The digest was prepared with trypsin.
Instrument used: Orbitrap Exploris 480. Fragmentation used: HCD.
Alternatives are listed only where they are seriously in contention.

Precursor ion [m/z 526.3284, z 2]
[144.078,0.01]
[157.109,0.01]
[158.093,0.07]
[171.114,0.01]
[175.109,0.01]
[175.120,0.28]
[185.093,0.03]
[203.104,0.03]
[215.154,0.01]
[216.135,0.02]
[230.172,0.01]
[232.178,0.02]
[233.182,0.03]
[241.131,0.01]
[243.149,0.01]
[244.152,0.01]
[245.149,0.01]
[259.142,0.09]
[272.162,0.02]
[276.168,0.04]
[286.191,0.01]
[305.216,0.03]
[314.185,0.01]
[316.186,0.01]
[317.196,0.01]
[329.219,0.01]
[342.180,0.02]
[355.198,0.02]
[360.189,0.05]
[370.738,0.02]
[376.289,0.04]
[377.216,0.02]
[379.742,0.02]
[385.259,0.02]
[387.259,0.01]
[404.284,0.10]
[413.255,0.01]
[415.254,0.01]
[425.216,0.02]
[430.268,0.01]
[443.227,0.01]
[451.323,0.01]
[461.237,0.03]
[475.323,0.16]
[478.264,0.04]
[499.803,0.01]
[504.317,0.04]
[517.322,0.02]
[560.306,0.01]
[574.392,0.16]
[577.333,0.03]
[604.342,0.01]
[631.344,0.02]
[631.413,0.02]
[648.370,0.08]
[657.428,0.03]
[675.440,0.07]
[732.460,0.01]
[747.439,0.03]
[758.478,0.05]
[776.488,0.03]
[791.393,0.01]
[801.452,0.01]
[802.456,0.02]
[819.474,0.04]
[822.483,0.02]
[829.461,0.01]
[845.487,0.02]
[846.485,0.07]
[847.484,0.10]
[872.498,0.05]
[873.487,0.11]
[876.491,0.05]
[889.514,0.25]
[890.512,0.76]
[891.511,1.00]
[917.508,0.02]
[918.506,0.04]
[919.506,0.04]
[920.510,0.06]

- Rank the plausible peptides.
  #1 [+304.2071]-VAVTTTR (confidence 99%)

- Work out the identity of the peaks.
  175.120 is y1, 276.168 is y2, 377.216 is y3, 478.264 is y4, 577.333 is y5, 648.370 is y6, 404.284 is b1, 475.323 is b2, 574.392 is b3, 675.440 is b4, 776.488 is b5, 157.109 is y1-H2O, 158.093 is y1-NH3, 259.142 is y2-NH3, 360.189 is y3-NH3, 461.237 is y4-NH3, 560.306 is y5-NH3, 631.344 is y6-NH3, 657.428 is b4-H2O, 758.478 is b5-H2O, 376.289 is a1, 517.322 is p-H2O²⁺, 272.162 is internal-AVT, 305.216 is intact tag

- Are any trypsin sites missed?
  None were missed.

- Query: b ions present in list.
  b1, b2, b3, b4 and b5.

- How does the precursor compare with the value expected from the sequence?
  The expected m/z is 526.3252, making the error +6.1 ppm.